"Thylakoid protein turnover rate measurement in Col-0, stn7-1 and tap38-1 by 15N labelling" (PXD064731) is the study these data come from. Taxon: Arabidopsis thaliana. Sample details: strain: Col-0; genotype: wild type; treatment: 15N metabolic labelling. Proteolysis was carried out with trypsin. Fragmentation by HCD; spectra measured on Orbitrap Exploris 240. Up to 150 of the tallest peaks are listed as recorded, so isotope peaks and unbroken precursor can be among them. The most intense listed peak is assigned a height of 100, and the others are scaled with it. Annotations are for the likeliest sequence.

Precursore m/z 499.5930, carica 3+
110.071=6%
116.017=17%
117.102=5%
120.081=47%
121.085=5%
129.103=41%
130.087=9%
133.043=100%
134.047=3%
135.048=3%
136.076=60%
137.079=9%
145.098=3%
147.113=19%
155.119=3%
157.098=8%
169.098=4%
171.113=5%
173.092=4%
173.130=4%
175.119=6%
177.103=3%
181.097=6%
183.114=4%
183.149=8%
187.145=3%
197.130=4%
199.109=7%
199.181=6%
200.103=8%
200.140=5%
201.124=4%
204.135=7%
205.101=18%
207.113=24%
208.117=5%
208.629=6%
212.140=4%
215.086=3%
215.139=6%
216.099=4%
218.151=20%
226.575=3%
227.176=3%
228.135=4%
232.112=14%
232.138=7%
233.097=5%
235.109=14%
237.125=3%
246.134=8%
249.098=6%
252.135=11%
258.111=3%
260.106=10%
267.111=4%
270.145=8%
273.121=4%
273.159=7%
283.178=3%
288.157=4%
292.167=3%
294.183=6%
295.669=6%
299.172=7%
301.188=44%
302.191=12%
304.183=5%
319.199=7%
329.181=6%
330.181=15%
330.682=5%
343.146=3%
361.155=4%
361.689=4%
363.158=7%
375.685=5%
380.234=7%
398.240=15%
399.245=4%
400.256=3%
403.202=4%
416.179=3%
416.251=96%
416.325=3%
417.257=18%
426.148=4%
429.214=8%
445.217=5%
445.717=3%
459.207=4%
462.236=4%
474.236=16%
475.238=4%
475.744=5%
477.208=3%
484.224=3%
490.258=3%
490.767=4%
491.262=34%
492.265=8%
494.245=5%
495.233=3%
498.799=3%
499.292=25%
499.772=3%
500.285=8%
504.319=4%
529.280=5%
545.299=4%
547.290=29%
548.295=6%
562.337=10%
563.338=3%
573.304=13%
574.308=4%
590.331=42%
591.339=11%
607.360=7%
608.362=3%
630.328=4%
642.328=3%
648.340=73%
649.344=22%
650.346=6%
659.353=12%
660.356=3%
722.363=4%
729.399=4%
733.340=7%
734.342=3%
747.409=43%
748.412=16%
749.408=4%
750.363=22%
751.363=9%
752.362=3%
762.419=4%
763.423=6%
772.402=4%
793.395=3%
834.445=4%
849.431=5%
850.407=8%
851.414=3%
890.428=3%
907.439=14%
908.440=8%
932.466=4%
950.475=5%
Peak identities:
mz,ion
147.113,y1 +K
218.151,y2 +A
319.199,y3 +T
416.251,y4 +P
208.629,y4²⁺
547.290,y5 +M
648.340,y6 +T
747.409,y7 +V
907.439,y8 +C[+57.0215]
292.167,b2 +KY
491.262,b4 +AQ
246.134,b4²⁺
590.331,b5 +V
295.669,b5²⁺
750.363,b6 +C[+57.0215]
375.685,b6²⁺
849.431,b7 +V
950.475,b8 +T
475.744,b8²⁺
129.103,y1-H2O
130.087,y1-NH3
200.140,y2-H2O
201.124,y2-NH3
301.188,y3-H2O
398.240,y4-H2O
529.280,y5-H2O
630.328,y6-H2O
729.399,y7-H2O
445.217,y8-H2O²⁺
474.236,b4-NH3
573.304,b5-NH3
733.340,b6-NH3
932.466,b8-H2O
562.337,a5
722.363,a6
145.098,internal TA-CO
171.113,internal PT-CO
173.092,internal TA
181.097,internal PT-H2O
199.109,internal PT
200.103,internal AQ
205.101,internal TM-CO
207.113,internal YA-CO
215.086,internal TM-H2O
228.135,internal QV
232.112,internal VC[+57.0215]-CO
233.097,internal TM
235.109,internal YA
252.135,internal PTA-H2O
260.106,internal VC[+57.0215]
270.145,internal PTA
299.172,internal AQV
343.146,internal C[+57.0215]VT-H2O
361.155,internal C[+57.0215]VT
429.214,internal VTMP
459.207,internal AQVC[+57.0215]
462.236,internal YAQV
133.043,imm. C(cam)
136.076,imm. Y
134.047,imm. C(cam) 13C
137.079,imm. Y 13C
208.117,internal YA-CO 13C
302.191,y3-H2O 13C
399.245,y4-H2O 13C
417.257,y4 13C
445.717,y8-H2O²⁺ 13C
475.238,b4-NH3 13C
492.265,b4 13C
548.295,y5 13C
563.338,a5 13C
574.308,b5-NH3 13C
591.339,b5 13C
649.344,y6 13C
650.346,y6 13C2
734.342,b6-NH3 13C
748.412,y7 13C
751.363,b6 13C
752.362,b6 13C2
908.440,y8 13C
Candidates, best first:
* KYAQVC[+57.0215]VTMPTAK	0.99
Precursor error: +3.0 ppm; Matched intensity: 73%; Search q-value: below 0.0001; Neutral mass: 1495.757 Da